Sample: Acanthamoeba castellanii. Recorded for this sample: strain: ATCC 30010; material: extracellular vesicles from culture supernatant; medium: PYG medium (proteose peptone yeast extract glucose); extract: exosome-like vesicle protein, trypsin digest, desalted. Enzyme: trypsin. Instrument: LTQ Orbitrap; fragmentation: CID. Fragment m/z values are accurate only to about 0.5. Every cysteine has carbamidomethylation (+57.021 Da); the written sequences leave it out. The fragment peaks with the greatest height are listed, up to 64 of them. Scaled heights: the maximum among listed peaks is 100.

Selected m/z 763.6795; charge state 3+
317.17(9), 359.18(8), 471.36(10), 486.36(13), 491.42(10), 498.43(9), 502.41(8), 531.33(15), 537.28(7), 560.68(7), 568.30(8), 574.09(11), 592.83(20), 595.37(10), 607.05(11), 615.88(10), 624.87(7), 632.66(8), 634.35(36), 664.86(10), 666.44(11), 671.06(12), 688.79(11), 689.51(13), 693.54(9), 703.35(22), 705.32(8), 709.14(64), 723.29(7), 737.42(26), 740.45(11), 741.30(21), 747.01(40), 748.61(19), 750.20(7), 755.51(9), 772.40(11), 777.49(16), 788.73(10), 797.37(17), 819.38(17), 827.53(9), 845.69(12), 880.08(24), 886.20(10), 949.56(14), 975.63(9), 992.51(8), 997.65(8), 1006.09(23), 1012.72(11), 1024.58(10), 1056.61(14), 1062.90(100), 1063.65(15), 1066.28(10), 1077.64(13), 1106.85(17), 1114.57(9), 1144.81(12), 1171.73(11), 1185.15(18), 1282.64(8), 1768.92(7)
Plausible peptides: {"VGGFVAGCAGFCNM(+15.99)GPGIQNLF": "90%"}
Chemical formula: C100H149N27O29S3; Intensity explained: 31%; Bonds covered: 10 of 21; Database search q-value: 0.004; Source protein: Inosineuridine preferring nucleoside hydrolase family protein (ACA1_101060, L8GG65); Residues: 63-84; Species: Acanthamoeba castellanii; Precursor neutral mass: 2288.017 Da; Stretches of unproven order: V1-A6, G7-C8, A9-C12, P16-G17, Q19-N20
Peak labels: b(6) = 531.33, y(11)-H2O(2+) = 624.87, y(5) = 634.35, b(14)(2+) = 723.29, b(8) = 748.61, y(7) = 788.73, b(9) or b(17)-H2O(2+) = 819.38, y(8)-H2O = 827.53, y(8) = 845.69, y(9)-NH3 = 975.63, y(9) = 992.51, b(20)(2+) = 1006.09, b(21)(2+) = 1062.90, y(10) = 1106.85, b(18) = 1768.92